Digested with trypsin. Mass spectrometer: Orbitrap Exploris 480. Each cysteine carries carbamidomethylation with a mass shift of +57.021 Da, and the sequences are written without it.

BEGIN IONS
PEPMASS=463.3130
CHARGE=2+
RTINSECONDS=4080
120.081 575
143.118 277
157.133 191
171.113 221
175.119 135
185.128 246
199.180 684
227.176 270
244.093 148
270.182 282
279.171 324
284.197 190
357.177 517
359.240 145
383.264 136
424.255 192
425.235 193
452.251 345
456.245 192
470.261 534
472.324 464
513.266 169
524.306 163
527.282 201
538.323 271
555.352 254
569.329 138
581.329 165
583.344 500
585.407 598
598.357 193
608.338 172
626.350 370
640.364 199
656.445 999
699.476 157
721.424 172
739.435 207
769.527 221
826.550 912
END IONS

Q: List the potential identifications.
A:
1. VGLAILAIR, high, 99%

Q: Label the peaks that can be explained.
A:
y1 175.119
y3 359.240
y4 472.324
y5 585.407
y6 656.445
y7 769.527
y8 826.550
b3 270.182

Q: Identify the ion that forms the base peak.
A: The ion y6 accounts for m/z 656.445: the last 6 residues (AILAIR), charge 1+.

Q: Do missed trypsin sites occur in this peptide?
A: None.

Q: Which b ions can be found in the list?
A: b3.